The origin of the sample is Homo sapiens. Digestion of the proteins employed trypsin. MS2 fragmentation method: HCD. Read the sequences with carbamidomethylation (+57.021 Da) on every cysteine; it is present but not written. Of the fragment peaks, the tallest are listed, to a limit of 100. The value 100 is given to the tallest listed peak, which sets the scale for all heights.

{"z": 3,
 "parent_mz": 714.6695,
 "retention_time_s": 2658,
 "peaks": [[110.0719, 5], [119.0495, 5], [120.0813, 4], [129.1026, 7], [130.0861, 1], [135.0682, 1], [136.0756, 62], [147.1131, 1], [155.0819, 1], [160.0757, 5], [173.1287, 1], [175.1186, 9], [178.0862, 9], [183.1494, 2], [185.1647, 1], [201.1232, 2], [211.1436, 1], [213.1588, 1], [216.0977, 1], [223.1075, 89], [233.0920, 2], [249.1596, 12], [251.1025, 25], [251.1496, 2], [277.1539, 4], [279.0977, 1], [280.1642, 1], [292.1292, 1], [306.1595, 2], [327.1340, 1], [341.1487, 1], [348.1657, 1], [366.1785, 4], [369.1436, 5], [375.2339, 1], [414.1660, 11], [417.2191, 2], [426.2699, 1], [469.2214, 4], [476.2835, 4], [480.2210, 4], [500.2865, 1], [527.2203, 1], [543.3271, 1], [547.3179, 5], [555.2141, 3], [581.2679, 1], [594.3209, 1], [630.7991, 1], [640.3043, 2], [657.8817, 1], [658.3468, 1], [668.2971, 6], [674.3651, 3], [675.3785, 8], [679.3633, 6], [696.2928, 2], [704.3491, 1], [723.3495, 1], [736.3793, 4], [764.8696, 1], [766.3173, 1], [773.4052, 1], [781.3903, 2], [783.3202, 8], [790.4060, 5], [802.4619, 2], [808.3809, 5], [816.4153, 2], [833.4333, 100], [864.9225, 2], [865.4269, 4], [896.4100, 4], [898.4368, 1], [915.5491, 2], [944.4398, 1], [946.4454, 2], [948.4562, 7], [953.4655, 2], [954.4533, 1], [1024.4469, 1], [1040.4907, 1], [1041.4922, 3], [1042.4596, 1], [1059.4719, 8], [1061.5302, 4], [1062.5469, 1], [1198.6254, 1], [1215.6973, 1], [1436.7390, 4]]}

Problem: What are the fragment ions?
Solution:
  175.1186 y1
  306.1595 y2
  469.2214 y3
  679.3633 y5
  736.3793 y6
  833.4333 y7
  417.2191 y7(2+)
  948.4562 y8
  1061.5302 y9
  764.8696 y13(2+)
  808.3809 y14(2+)
  864.9225 y15(2+)
  946.4454 y16(2+)
  251.1025 b2
  414.1660 b3
  816.4153 y7-NH3
  233.0920 b2-H2O
  223.1075 a2
  155.0819 int PG
  173.1287 int LS-CO
  183.1494 int PI-CO
  201.1232 int LS
  211.1436 int PI
  249.1596 int YL-CO
  251.1496 int HL
  277.1539 int YL
  327.1340 int YY
  366.1785 int HLD
  480.2210 int NHLD
  110.0719 H immonium
  136.0756 Y immonium

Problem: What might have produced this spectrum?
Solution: SYYLSSENHLDPGPIYMR (near certain, 99%)

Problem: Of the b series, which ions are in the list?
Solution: b2 and b3.